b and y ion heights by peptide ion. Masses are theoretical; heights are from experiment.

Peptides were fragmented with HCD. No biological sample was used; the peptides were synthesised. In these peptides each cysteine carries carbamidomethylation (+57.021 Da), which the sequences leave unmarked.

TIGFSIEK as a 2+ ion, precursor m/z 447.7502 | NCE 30
147.113, int 10.0 (y1)
215.139, int 17.7 (b2)
272.160, int 2.1 (b3)
276.155, int 10.8 (y2)
389.239, int 4.9 (y3)
397.226, int 2.3 (y7++)
476.271, int 8.6 (y4)
506.261, int 2.1 (b5)
623.340, int 4.3 (y5)
680.361, int 100.0 (y6)
793.445, int 3.9 (y7)

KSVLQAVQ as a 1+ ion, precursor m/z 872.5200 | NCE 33
147.076, int 35.4 (y1)
216.134, int 9.5 (b2)
246.145, int 22.6 (y2)
315.203, int 20.2 (b3)
317.182, int 7.6 (y3)
428.287, int 33.1 (b4)
445.241, int 15.3 (y4)
556.345, int 44.7 (b5)
558.325, int 7.6 (y5)
627.382, int 82.6 (b6)
726.451, int 100.0 (b7)

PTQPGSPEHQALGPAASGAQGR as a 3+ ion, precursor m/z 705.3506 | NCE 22
199.108, int 7.5 (b2)
327.166, int 34.6 (b3)
407.712, int 18.7 (y9++)
436.223, int 7.8 (y10++)
466.217, int 1.8 (b9++)
481.241, int 4.5 (b5)
492.765, int 2.5 (y11++)
528.283, int 2.6 (y12++)
530.246, int 11.6 (b10++)
565.765, int 20.7 (b11++)
568.273, int 3.1 (b6)
575.290, int 11.4 (y6)
592.313, int 4.2 (y13++)
622.307, int 32.0 (b12++)
646.327, int 6.9 (y7)
650.818, int 27.0 (b13++)
660.842, int 3.6 (y14++)
734.863, int 6.1 (b15++)
770.381, int 6.7 (b16++)
773.890, int 10.1 (y16++)
845.916, int 3.7 (y18++)
871.438, int 39.1 (y10)
894.443, int 100.0 (y19++)
931.427, int 3.9 (b9)
958.472, int 7.1 (y20++)
984.522, int 9.9 (y11)
1008.996, int 4.2 (y21++)
1055.559, int 5.4 (y12)
1243.607, int 2.6 (b12)
1300.628, int 2.9 (b13)

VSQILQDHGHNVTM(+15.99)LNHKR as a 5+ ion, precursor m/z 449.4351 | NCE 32
175.119, int 94.8 (y1)
187.108, int 43.8 (b2)
220.640, int 19.9 (y3++)
277.662, int 6.9 (y4++)
303.214, int 36.4 (y2)
315.166, int 12.2 (b3)
334.204, int 12.1 (y5++)
407.721, int 18.4 (y6++)
440.273, int 51.0 (y3)
441.563, int 12.8 (y11+++)
458.245, int 56.2 (y7++)
487.249, int 55.3 (y12+++)
525.592, int 25.7 (y13+++)
526.256, int 22.2 (b14+++)
554.316, int 80.4 (y4)
558.283, int 6.2 (b10++)
563.951, int 6.0 (b15+++)
564.801, int 25.4 (y9++)
568.278, int 15.3 (y14+++)
605.973, int 100.0 (y15+++)
633.330, int 19.3 (y10++)
643.667, int 35.7 (y16+++)
661.841, int 43.8 (y11++)
667.400, int 60.2 (y5)
730.370, int 34.5 (y12++)
787.884, int 29.2 (y13++)
788.880, int 14.6 (b14++)
814.435, int 27.1 (y6)
851.913, int 17.3 (y14++)
908.455, int 6.0 (y15++)
915.483, int 47.9 (y7)
1014.551, int 6.4 (y8)
1128.594, int 4.7 (y9)

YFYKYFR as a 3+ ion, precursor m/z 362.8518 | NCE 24
175.119, int 9.6 (y1)
243.129, int 2.1 (y3++)
301.652, int 0.4 (b4++)
307.176, int 22.4 (y4++)
311.139, int 14.9 (b2)
322.187, int 24.6 (y2)
388.708, int 57.9 (y5++)
462.242, int 92.4 (y6++)
474.202, int 0.6 (b3)
485.251, int 100.0 (y3)
602.297, int 2.4 (b4)
613.346, int 89.3 (y4)
776.409, int 17.7 (y5)

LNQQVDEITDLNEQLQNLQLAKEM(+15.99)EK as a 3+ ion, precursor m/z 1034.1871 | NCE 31
147.113, int 11.3 (y1)
212.099, int 4.0 (y3++)
228.134, int 66.9 (b2)
276.155, int 7.8 (y2)
356.193, int 100.0 (b3)
423.191, int 29.5 (y3)
484.251, int 55.3 (b4)
552.233, int 32.8 (y4)
583.320, int 24.9 (b5)
674.350, int 9.1 (y11++)
680.328, int 46.6 (y5)
698.347, int 7.3 (b6)
730.893, int 7.6 (y12++)
751.365, int 49.8 (y6)
794.922, int 6.2 (y13++)
827.389, int 14.4 (b7)
864.450, int 39.0 (y7)
916.465, int 21.4 (y15++)
940.473, int 8.6 (b8)
973.007, int 24.2 (y16++)
992.508, int 33.0 (y8)
1030.520, int 25.3 (y17++)
1081.044, int 76.4 (y18++)
1105.592, int 20.5 (y9)
1137.586, int 32.8 (y19++)
1202.107, int 13.8 (y20++)
1219.635, int 36.2 (y10)
1259.621, int 46.8 (y21++)
1309.155, int 30.9 (y22++)
1347.694, int 29.3 (y11)
1373.184, int 8.1 (y23++)
1460.778, int 15.8 (y12)
1588.836, int 11.0 (y13)
1717.879, int 7.4 (y14)

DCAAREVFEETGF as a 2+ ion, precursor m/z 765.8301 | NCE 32
166.086, int 91.0 (y1)
223.108, int 91.8 (y2)
276.065, int 27.0 (b2)
324.155, int 43.6 (y3)
347.102, int 12.2 (b3)
352.145, int 5.6 (b6++)
401.679, int 12.1 (b7++)
418.139, int 3.9 (b4)
453.198, int 6.4 (y4)
475.213, int 10.5 (b8++)
539.735, int 17.0 (b9++)
574.240, int 13.5 (b5)
582.241, int 3.7 (y5)
604.256, int 5.4 (b10++)
654.780, int 3.7 (b11++)
683.291, int 2.2 (b12++)
703.283, int 29.8 (b6)
729.309, int 3.4 (y6)
802.351, int 100.0 (b7)
949.420, int 86.7 (b8)
1078.462, int 90.0 (b9)
1113.521, int 4.9 (y9)
1184.558, int 5.4 (y10)
1207.505, int 69.7 (b10)
1255.595, int 6.6 (y11)
1308.552, int 14.0 (b11)
1365.574, int 6.7 (b12)

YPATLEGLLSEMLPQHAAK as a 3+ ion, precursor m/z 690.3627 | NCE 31
147.113, int 7.6 (y1)
218.150, int 3.2 (y2)
261.123, int 8.3 (b2)
289.187, int 4.7 (y3)
326.182, int 19.9 (y6++)
332.160, int 3.4 (b3)
382.724, int 2.2 (y7++)
426.246, int 15.0 (y4)
433.208, int 1.6 (b4)
448.245, int 2.3 (y8++)
512.766, int 1.8 (y9++)
546.292, int 1.9 (b5)
554.305, int 2.5 (y5)
556.282, int 4.4 (y10++)
612.824, int 2.6 (y11++)
651.357, int 100.0 (y6)
675.335, int 4.1 (b6)
732.356, int 12.1 (b7)
764.441, int 21.4 (y7)
818.940, int 2.1 (y15++)
845.440, int 24.9 (b8)
895.482, int 21.6 (y8)
958.524, int 7.3 (b9)
1024.524, int 11.3 (y9)
1045.556, int 3.3 (b10)
1111.556, int 17.2 (y10)
1174.599, int 10.5 (b11)
1224.641, int 3.0 (y11)
1305.640, int 3.6 (b12)

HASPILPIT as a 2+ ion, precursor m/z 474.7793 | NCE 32
120.066, int 84.1 (y1)
209.103, int 23.8 (b2)
233.150, int 30.2 (y2)
296.135, int 27.4 (b3)
310.182, int 4.8 (b6++)
330.202, int 43.8 (y3)
443.286, int 4.9 (y4)
506.272, int 55.2 (b5)
619.356, int 100.0 (b6)

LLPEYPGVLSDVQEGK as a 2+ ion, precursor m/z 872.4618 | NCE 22
147.113, int 0.2 (y1)
204.134, int 0.7 (y2)
227.175, int 2.0 (b2)
324.228, int 0.2 (b3)
333.177, int 0.3 (y3)
453.271, int 1.3 (b4)
461.235, int 0.7 (y4)
560.304, int 0.7 (y5)
564.798, int 0.6 (y11++)
616.334, int 7.3 (b5)
646.330, int 3.5 (y12++)
675.331, int 0.2 (y6)
713.387, int 0.3 (b6)
759.378, int 100.0 (y14++)
762.363, int 1.5 (y7)
815.920, int 1.5 (y15++)
869.477, int 1.3 (b8)
875.447, int 3.0 (y8)
982.561, int 0.6 (b9)
1031.537, int 0.9 (y10)
1128.589, int 19.7 (y11)
1291.653, int 2.6 (y12)
1420.695, int 0.8 (y13)
1517.748, int 4.6 (y14)
1540.789, int 0.3 (b14)

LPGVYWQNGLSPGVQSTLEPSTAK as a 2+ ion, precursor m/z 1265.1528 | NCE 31
268.166, int 5.5 (b3)
367.234, int 6.3 (b4)
503.282, int 100.0 (y5)
530.297, int 7.1 (b5)
632.325, int 9.9 (y6)
716.377, int 9.0 (b6)
745.409, int 17.0 (y7)
933.489, int 8.0 (y9)
958.478, int 8.0 (b8)
1015.500, int 8.3 (b9)
1061.547, int 6.9 (y10)
1128.584, int 15.5 (b10)
1314.690, int 68.5 (y13)
1401.722, int 33.2 (y14)
1571.828, int 9.1 (y16)

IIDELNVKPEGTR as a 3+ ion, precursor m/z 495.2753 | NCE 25
175.119, int 0.3 (y1)
227.175, int 7.7 (b2)
280.145, int 0.6 (y5++)
333.188, int 0.9 (y3)
342.202, int 0.8 (b3)
344.193, int 0.5 (y6++)
393.727, int 0.2 (y7++)
450.749, int 2.3 (y8++)
462.231, int 0.2 (y4)
463.271, int 0.1 (b8++)
471.245, int 0.6 (b4)
507.291, int 5.1 (y9++)
559.283, int 7.9 (y5)
571.812, int 6.8 (y10++)
584.329, int 0.1 (b5)
629.325, int 100.0 (y11++)
685.867, int 28.4 (y12++)
687.378, int 3.5 (y6)
698.372, int 0.2 (b6)
786.447, int 1.2 (y7)
797.440, int 0.3 (b7)
900.490, int 1.2 (y8)
1013.574, int 0.2 (y9)

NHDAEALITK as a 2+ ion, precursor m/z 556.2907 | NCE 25
147.113, int 17.6 (y1)
248.160, int 51.3 (y2)
252.109, int 87.6 (b2)
319.630, int 0.5 (b6++)
361.245, int 13.4 (y3)
367.136, int 17.3 (b3)
376.172, int 3.6 (b7++)
432.714, int 3.5 (b8++)
438.173, int 7.2 (b4)
474.329, int 4.0 (y4)
483.238, int 6.4 (b9++)
499.269, int 80.9 (y9++)
545.366, int 12.5 (y5)
567.216, int 8.9 (b5)
638.253, int 16.2 (b6)
674.408, int 9.4 (y6)
745.445, int 31.0 (y7)
751.337, int 38.5 (b7)
860.472, int 100.0 (y8)
864.421, int 25.7 (b8)
965.469, int 6.8 (b9)
997.531, int 0.5 (y9)

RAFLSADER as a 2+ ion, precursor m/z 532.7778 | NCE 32
175.119, int 18.7 (y1)
228.146, int 0.8 (b2)
304.162, int 100.0 (y2)
375.214, int 0.9 (b3)
381.201, int 0.1 (b7++)
419.188, int 0.5 (y3)
488.298, int 2.0 (b4)
490.226, int 0.4 (y4)
575.330, int 1.6 (b5)
577.258, int 1.4 (y5)
646.367, int 2.3 (b6)
690.342, int 0.8 (y6)
761.394, int 52.1 (b7)
837.410, int 2.0 (y7)
890.437, int 3.4 (b8)
908.447, int 4.5 (y8)